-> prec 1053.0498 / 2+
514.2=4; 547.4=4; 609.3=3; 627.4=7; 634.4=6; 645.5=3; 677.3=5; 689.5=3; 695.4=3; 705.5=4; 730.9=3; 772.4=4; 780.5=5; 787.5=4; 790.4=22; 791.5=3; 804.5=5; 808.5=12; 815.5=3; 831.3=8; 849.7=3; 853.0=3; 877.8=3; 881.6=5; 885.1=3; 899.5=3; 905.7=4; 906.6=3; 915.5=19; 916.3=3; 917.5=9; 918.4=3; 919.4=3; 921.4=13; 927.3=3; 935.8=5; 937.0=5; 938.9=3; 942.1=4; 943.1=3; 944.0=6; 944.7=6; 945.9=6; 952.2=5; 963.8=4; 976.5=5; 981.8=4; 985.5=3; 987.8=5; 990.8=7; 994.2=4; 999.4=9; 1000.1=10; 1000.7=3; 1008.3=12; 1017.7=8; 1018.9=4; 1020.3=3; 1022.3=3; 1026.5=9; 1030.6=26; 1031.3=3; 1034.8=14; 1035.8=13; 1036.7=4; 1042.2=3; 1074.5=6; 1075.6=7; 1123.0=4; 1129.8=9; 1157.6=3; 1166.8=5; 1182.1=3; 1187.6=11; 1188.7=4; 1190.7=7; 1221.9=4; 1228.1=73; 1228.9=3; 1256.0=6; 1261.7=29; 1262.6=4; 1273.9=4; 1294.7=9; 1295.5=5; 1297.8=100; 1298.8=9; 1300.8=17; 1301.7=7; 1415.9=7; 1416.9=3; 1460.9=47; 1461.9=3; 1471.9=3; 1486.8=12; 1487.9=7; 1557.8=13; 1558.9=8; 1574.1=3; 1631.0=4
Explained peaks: y5 = 547.4, y6 +S = 634.4, y7 +A = 705.5, y9 +PL = 915.5, y10 +D = 1030.6, y11 +V = 1129.8, y13 +PA = 1297.8, y14 +Y = 1460.9, y16 +GI = 1631.0, b6 = 645.5, b7 +Y = 808.5, b9 +PA = 976.5, b10 +V = 1075.6, b11 +D = 1190.7, b14 +PLA = 1471.9, b15 +S = 1558.9, b6-18 = 627.4, b7-18 = 790.4, a7 = 780.5, y13 iso1 = 1298.8, y14 iso1 = 1461.9
Candidates, best first:
* LTEMGIYPAVDPLASTSRAL - very high
PTMs: none; Formula: C93H153N23O30S; Mass error: -1.1 ppm; Share of listed intensity explained: 37%; From protein: ATP synthase subunit beta (atpD, P37809); Position in protein: 335-354; Taxon: Bacillus subtilis; Cleavage: one end was not made by the enzyme

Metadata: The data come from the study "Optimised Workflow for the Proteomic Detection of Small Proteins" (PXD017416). The sample derives from Bacillus subtilis subsp. subtilis str. 168. Experimental condition: strain: 168 trp+; material: cells (intracellular proteins); extract: Lys-C digest; method: LTQ Orbitrap Elite, CID. MS/MS fragmentation: CID. Fragments were measured at unit resolution, so match them within 0.5 m/z.